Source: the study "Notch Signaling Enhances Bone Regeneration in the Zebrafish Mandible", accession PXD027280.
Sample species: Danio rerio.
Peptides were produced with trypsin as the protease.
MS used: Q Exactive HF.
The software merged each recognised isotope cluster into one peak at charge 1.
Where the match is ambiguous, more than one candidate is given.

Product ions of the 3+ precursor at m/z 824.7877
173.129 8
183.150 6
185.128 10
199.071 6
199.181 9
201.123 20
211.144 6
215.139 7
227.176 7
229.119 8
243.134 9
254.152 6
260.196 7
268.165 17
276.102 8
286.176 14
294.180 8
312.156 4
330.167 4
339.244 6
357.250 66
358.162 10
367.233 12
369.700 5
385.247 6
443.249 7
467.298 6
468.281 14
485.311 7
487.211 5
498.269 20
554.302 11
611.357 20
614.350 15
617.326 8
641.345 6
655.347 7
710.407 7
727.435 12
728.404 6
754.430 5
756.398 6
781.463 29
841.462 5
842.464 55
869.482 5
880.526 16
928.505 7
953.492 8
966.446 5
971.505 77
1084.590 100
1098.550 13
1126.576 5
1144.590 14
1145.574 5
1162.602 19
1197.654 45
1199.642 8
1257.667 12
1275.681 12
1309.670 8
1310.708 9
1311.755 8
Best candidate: IATVYSPTLSELIIEDIEQPLK
Est. probability: 99%
Not ruled out: -
Backbone bonds with an ion: 13 of 21; From protein: Alpha-2 macroglobulin-like protein (a2m2e, B8QSI4); Order not fixed by the main ion series: I1-A2, Y5-E11, L21-K22
Peak labels: y9 at 1084.590; y8 at 971.505; y3 at 357.250; y7 at 842.464; int TV at 201.123; b11 at 1162.602; b3-H2O at 268.165; y5 at 614.350; y4-NH3 at 468.281; b11-H2O at 1144.590; b3 at 286.176; b12 at 1275.681; b12-H2O at 1257.667; b4-H2O at 367.233; y6 at 727.435; b2 at 185.128; int IED at 358.162; int LI-CO at 199.181; int EL at 243.134; y8-H2O at 953.492; b6-H2O at 617.326; int TV-CO at 173.129; int DI at 229.119; y6-NH3 at 710.407; int LI at 227.176; b9-H2O at 928.505; int TL at 215.139; int LSEL at 443.249; y2 at 260.196; y4 at 485.311; int PL at 211.144; int PL-CO at 183.150; y4-H2O at 467.298; b4 at 385.247; int LSE at 330.167; int LSE-H2O at 312.156